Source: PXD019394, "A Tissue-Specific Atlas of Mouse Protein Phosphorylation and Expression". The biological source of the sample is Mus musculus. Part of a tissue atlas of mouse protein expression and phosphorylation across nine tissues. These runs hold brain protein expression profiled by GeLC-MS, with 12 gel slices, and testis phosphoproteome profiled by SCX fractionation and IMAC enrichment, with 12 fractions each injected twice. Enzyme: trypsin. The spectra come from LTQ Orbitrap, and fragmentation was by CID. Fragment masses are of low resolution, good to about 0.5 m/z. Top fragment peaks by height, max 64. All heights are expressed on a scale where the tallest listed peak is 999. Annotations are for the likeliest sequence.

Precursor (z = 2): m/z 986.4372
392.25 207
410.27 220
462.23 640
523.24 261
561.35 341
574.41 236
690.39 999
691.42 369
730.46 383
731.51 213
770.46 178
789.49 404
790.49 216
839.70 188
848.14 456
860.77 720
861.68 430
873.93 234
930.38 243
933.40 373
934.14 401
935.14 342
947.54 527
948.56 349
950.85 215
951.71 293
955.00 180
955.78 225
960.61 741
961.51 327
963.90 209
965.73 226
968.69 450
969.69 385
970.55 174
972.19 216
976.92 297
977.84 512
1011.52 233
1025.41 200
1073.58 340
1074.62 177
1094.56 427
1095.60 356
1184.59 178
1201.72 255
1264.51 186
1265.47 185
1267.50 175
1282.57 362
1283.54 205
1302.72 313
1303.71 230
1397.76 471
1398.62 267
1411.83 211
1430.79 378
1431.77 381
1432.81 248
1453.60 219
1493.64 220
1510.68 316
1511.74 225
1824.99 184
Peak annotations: 462.23: y4, 561.35: y5 +V, 690.39: y6 +E, 789.49: y7 +V, 947.54: y9 +SA, 1094.56: y10 +F, 848.14: y15^2+, 392.25: b3 +NYN, 1025.41: b8, 1282.57: b11 +SAV, 1510.68: b13 +EV, 1264.51: b11-H2O, 1493.64: b13-NH3, 977.84: p-H2O^2+, 691.42: y6 M+1, 790.49: y7 M+1, 948.56: y9 M+1, 1095.60: y10 M+1, 1265.47: b11-H2O M+1, 1283.54: b11 M+1, 1511.74: b13 M+1
Call: NYNQDDQFSAVEVGEEK
Confidence: 99%
Modified residues: none
Molecular formula: C83H122N22O34
Bond coverage: 8 of 16
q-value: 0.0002
Protein match: Zinc finger FYVE domain-containing protein (Zfyve9, A2A8R0)
Organism: Mus musculus
Neutral mass: 1970.860 Da